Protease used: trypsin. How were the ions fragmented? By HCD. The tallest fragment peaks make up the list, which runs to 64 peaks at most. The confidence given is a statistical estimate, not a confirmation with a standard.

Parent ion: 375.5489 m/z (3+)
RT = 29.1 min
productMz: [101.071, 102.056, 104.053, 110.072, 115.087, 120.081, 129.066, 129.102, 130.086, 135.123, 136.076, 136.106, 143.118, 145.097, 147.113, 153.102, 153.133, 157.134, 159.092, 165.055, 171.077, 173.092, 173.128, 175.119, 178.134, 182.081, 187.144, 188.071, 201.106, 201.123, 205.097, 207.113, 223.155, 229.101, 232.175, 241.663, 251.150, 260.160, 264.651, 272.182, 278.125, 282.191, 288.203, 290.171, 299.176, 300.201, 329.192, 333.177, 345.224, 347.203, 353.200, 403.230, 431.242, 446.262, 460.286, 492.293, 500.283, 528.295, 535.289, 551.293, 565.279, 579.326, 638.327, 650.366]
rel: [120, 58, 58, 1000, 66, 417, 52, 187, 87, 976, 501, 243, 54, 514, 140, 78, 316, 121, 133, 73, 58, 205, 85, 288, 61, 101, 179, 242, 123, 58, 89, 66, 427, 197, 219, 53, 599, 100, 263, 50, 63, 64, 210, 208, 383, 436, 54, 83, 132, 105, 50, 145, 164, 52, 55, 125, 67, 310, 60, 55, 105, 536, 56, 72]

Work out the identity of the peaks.
153.13 is y1 +K[Label:13C(6)], 300.20 is y2 +F, 431.24 is y3 +M, 528.30 is y4 +P, 264.65 is y4++, 251.15 is b2 +HL, 241.66 is b4++ +PK[Label:13C(6)], 299.18 is b5++ +D, 135.12 is y1-H2O, 136.11 is y1-NH3, 282.19 is y2-H2O, 290.17 is b5-H2O++, 223.16 is a2, 201.11 is PM-CO internal, 229.10 is PM internal, 232.18 is PK[Label:13C(6)] internal, 347.20 is PK[Label:13C(6)]D internal, 460.29 is LPK[Label:13C(6)]D internal, 104.05 is imm M, 110.07 is imm H, 120.08 is imm F

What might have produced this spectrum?
HLPK[Label:13C(6)]DPMFK[Label:13C(6)] (high, 99%)

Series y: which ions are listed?
y1, y2, y3 and y4.

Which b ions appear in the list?
b2, b4 and b5.

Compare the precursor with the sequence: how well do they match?
The m/z calculates to 375.5490, so the error is -0.2 ppm.

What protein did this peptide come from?
Citrate synthase, mitochondrial (Cs, Q9CZU6), residues 367 to 375; it is shared, with other genes numbering 1.